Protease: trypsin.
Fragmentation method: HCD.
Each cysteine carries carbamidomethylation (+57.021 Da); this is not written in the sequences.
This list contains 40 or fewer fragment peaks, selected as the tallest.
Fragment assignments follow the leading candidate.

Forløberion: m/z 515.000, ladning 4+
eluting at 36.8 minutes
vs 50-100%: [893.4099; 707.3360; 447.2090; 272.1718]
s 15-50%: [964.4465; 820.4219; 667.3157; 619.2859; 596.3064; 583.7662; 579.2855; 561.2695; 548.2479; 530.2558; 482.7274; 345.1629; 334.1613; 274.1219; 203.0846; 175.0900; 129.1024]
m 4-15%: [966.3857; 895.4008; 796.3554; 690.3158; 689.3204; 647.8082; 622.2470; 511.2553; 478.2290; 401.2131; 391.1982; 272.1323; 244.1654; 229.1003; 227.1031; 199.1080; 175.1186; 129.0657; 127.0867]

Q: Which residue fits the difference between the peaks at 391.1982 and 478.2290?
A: Taking the difference yields 87.0308, in agreement with serine (S), residue mass 87.0320.

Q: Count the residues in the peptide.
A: 18 amino acid residues.

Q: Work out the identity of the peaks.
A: 893.4099 [y7]; 447.2090 [y7^2]; 272.1718 [y2]; 707.3360 [b6]; 482.7274 [y8^2]; 667.3157 [y5]; 583.7662 [y10^2]; 274.1219 [internal-AAM]; 334.1613 [y5^2]; 964.4465 [y8]; 619.2859 [y11^2]; 203.0846 [internal-AM]; 175.0900 [internal-AM-CO]; 530.2558 [y4]; 561.2695 [b5-H2O]; 820.4219 [b7]; 345.1629 [b6-H2O^2]; 548.2479 [y9^2]; 796.3554 [y6]; 690.3158 [b6-NH3]; 401.2131 [y3]; 622.2470 [internal-PEHEE]; 227.1031 [internal-PE]; 689.3204 [b6-H2O]; 391.1982 [b3]; 175.1186 [y1]; 478.2290 [b4]; 199.1080 [internal-PE-CO]

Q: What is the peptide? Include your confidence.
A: KFN(deam)STQIAAMAPEHEEPR
Confidence in the match: firm